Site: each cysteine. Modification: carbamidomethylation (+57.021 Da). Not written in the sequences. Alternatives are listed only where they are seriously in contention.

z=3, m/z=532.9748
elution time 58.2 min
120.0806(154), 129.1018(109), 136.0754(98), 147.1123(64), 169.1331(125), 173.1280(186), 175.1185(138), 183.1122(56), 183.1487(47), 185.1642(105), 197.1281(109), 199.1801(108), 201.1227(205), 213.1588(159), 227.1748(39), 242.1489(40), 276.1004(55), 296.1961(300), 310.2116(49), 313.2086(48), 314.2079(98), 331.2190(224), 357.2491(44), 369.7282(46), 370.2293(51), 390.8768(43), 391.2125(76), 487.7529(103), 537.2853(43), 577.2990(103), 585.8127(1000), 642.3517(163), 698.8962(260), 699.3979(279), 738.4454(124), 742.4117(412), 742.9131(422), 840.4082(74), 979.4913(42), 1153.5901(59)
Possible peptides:
1. ISLLPVLQAESDRR 0.99
Molecular formula: C69H121N21O22
Bonds covered: 8 of 13
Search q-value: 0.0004
Order not fixed by the main ion series: L7-D12
What each peak is: y1 (175.12), y2 (331.22), y8++ (487.75), y9++ (537.29), y10++ (585.81), y11++ (642.35), y12++ (698.90), y13++ (742.41), b2 (201.12), b3 (314.21), y2-H2O (313.21), y10-NH3 (1153.59), y10-NH3++ (577.30), b2-H2O (183.11), b3-H2O (296.20), a2 (173.13), internal-PV-CO (169.13), internal-VL-CO (185.16), internal-PV (197.13), internal-LL-CO (199.18), internal-VL (213.16), internal-LL (227.17), internal-LQ (242.15), internal-LPV (310.21), y12++ iso1 (699.40), y13++ iso1 (742.91)

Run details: Sample organism: Actinia fragacea. The proteins were cleaved with trypsin. The instrument used was Q Exactive HF.